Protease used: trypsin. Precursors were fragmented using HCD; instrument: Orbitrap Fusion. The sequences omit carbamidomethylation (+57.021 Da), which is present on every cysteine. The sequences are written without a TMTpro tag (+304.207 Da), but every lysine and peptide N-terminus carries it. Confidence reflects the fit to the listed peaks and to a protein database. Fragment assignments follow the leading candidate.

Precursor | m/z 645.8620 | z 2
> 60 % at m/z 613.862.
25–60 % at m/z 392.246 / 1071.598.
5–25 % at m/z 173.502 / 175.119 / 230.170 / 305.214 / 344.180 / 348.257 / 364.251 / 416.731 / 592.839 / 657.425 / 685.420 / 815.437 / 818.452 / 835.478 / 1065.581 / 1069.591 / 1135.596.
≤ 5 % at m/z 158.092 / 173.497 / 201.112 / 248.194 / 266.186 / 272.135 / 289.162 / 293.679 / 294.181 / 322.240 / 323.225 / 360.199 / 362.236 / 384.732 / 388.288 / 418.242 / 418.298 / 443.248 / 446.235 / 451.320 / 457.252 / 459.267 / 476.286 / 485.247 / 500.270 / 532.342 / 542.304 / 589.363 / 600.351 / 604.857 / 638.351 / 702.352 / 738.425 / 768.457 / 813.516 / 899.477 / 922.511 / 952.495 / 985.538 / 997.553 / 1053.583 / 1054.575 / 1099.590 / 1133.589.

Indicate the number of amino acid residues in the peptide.
The peptide is 10 residues long.

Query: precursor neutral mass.
Take the m/z, subtract 1.00728, multiply what remains by 2, and you get 1289.709 Da.

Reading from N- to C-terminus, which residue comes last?
It is arginine (R).

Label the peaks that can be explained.
175.119 = y1, 289.162 = y3, 360.199 = y4, 459.267 = y5, 899.477 = y9, 392.246 = b1, 685.420 = b4, 158.092 = y1-NH3, 272.135 = y3-NH3, 542.304 = y6-CH4SO, 738.425 = y8-CH4SO, 835.478 = y9-CH4SO, 768.457 = b5-CH4SO, 364.251 = a1, 657.425 = a4, 613.862 = parent-CH4SO++, 305.214 = intact tag

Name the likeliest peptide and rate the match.
SPPVM[+15.9949]VAGGR
Match confidence: secure

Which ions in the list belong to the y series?
y1, y3, y4, y5 and y9.